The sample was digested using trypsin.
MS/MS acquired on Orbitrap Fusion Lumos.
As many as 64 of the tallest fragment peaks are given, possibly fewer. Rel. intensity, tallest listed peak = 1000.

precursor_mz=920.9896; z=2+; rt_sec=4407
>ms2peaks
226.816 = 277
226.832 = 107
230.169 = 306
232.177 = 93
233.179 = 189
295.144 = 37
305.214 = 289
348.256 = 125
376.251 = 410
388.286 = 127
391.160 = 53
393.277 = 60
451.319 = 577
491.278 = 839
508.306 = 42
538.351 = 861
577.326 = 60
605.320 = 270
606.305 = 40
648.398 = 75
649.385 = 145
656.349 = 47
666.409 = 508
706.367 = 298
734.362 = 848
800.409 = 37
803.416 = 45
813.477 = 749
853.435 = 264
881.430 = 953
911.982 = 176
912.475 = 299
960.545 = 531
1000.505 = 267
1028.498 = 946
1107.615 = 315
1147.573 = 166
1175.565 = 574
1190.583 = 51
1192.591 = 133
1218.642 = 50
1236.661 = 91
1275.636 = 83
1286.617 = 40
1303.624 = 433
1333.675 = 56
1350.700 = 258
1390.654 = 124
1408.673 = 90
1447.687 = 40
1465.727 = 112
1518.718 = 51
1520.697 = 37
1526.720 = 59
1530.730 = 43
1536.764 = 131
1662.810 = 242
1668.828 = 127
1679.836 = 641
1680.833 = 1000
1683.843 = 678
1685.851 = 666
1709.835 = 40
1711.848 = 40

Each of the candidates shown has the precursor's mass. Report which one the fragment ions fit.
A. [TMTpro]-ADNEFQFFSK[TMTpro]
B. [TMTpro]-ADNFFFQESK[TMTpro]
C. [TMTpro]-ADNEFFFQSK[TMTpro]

C fits best. Matched b and y ions by option: 14 for A, 10 for B and 18 for C.

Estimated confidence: very high
Fragment matches:
- 451.319: y_1
- 538.351: y_2
- 666.409: y_3
- 813.477: y_4
- 960.545: y_5
- 1107.615: y_6
- 1236.661: y_7
- 1350.700: y_8
- 1465.727: y_9
- 376.251: b_1
- 491.278: b_2
- 605.320: b_3
- 734.362: b_4
- 881.430: b_5
- 1028.498: b_6
- 1175.565: b_7
- 1303.624: b_8
- 1390.654: b_9
- 648.398: y_3-H2O
- 649.385: y_3-NH3
- 1218.642: y_7-H2O
- 1333.675: y_8-NH3
- 348.256: a_1
- 577.326: a_3
- 706.367: a_4
- 853.435: a_5
- 1000.505: a_6
- 1147.573: a_7
- 1275.636: a_8
- 911.982: precursor-H2O²⁺
- 912.475: precursor-NH3²⁺
- 295.144: internal-FF
- 391.160: internal-NEF
- 305.214: tag ion